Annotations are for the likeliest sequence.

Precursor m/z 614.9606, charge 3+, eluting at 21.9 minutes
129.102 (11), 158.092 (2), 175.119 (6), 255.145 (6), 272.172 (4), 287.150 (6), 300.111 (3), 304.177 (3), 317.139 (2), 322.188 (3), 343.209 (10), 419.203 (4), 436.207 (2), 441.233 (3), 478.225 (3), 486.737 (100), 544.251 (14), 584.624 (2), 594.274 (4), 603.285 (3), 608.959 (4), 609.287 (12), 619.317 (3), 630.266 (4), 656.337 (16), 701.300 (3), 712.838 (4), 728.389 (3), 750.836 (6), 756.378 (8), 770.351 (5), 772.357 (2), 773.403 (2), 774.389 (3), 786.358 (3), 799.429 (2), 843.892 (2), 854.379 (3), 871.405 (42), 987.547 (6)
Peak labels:
y1-NH3 158.092
y1 175.119
y2-NH3 255.145
y2 272.172
b2-NH3 287.150
b2 304.177
int C(+57.02)R 317.139
y3 343.209
b3 419.203
b7++ 436.207
y8-NH3++ 478.225
y8++ 486.737
y9++ 544.251
b9++ 594.274
precursor-H2O+++ 608.959
precursor-NH3+++ 609.287
b5 619.317
y6 656.337
y12++ 712.838
b12++ 750.836
b6 756.378
y13++ 770.351
b13++ 786.358
b7-NH3 854.379
b7 871.405
Possible peptides:
#1 FRDLSHN(+0.98)C(+57.02)RPSEAPR (very strong)
Modifications: deamidation on N7 and carbamidomethylation on C8 | Elemental formula: C76H119N27O25S | Calculated monoisotopic mass: 1841.8591 Da | Matched intensity: 84% | Bond coverage: 9 of 14 | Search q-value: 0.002 | Stretches of unproven order: F1-R2, L4-S5, C8-R9, P10-E12

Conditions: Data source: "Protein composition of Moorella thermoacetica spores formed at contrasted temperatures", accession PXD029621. Organism of origin: Moorella thermoacetica ATCC 39073. Sample conditions: strain: ATCC 39073; material: spores; treatment: sporulation at 55 °C; medium: meat liver agar; extract: total spore protein extract. The peptides come from proteins digested with trypsin. Instrument: Exactive Plus, HCD.